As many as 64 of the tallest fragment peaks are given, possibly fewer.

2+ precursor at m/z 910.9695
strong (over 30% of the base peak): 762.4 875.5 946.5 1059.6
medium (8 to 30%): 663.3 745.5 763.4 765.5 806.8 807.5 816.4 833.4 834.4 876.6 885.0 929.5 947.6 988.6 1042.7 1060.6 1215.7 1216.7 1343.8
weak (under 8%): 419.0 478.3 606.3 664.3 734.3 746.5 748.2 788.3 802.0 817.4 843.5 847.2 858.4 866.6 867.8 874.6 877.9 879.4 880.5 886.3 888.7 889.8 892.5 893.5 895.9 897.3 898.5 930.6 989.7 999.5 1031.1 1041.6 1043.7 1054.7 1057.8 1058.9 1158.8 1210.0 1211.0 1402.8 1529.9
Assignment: [Carbamidomethyl]-YAWQGVALLPFVDER (confidence 75%); or something unlisted (confidence 25%)
Precursor neutral mass: 1819.924 Da
Identified fragments: b3 (478.3); b4 (606.3); b5 (663.3); b5 isotope (664.3); b6-NH3 or y6-NH3 (745.5); y6 or b6 (762.4); y13^2+ (765.5); b7-NH3 (816.4); b7-NH3 isotope (817.4); b7 (833.4); b7 isotope (834.4); y7-NH3 (858.4); y7 (875.5); y7 isotope (876.6); b8-NH3 (929.5); b8-NH3 isotope (930.6); b8 (946.5); b8 isotope (947.6); y8 (988.6); y8 isotope (989.7); y9-NH3 or b9-NH3 (1042.7); y9 (1059.6); y9 isotope (1060.6); y11 (1215.7); y11 isotope (1216.7); y12 (1343.8); b12 (1402.8); y13 (1529.9)

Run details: Origin (species): Rattus norvegicus. Conditions of this sample: strain: A10 (ATCC CRL-1476); material: aortic vascular smooth muscle cells; medium: high glucose DMEM with 10% fetal bovine serum; treatment: rabbit serum control pull-down; extract: immunoprecipitate eluate. Proteins were digested with trypsin. MS/MS on LTQ Orbitrap Elite, fragmentation by CID. Low-resolution MS/MS; allow 0.5 m/z on fragment masses.